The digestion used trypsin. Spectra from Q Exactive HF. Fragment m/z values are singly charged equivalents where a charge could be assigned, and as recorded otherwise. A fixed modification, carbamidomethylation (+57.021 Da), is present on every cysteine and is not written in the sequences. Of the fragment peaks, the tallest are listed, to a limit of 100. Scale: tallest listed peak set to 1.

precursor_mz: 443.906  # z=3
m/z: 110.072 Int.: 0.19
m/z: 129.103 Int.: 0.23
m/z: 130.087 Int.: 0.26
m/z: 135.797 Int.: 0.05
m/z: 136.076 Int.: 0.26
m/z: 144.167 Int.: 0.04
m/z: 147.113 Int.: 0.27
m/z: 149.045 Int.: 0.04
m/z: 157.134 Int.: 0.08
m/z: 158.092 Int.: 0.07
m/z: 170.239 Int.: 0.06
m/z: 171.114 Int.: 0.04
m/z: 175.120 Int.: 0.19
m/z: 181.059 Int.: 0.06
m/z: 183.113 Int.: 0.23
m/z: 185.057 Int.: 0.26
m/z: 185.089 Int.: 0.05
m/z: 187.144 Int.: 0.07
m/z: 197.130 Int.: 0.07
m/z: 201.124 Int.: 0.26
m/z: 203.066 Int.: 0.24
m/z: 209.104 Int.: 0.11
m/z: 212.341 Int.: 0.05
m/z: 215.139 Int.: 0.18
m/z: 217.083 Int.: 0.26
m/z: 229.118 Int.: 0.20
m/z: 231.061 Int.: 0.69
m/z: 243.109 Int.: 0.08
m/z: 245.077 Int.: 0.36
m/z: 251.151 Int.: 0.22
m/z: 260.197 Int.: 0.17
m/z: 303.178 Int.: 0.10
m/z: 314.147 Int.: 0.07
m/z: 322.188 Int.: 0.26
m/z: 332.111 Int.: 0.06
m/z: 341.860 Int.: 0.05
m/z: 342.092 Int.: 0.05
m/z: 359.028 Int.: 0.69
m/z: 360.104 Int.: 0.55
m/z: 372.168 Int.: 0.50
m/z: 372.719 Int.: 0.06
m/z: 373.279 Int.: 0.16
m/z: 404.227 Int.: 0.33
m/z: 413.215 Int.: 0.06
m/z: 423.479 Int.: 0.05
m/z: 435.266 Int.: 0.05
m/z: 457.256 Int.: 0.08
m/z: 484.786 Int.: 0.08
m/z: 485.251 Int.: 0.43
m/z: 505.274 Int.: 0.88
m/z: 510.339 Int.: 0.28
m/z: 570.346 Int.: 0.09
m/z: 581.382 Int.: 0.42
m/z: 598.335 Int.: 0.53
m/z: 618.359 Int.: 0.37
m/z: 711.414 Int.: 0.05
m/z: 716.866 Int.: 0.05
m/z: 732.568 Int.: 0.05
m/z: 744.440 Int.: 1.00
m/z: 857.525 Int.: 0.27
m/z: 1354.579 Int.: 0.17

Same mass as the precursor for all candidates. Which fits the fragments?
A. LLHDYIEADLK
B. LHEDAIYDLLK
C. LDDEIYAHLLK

Final answer: C, LDDEIYAHLLK. Matched b and y ion counts: 2 for A, 5 for B and 9 for C.

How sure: secure, 99%
Assignments: 110.072: imm H, 129.103: y1-H2O, 130.087: y1-NH3, 136.076: imm Y, 147.113: y1, 187.144: y3^2, 201.124: a2, 229.118: b2, 260.197: y2, 322.188: internal-AHL, 342.092: internal-DDE-H2O, 360.104: internal-DDE, 372.168: internal-YAH, 373.279: y3, 484.786: y8-H2O^2, 485.251: internal-IYAH, 510.339: y4, 581.382: y5, 744.440: y6, 857.525: y7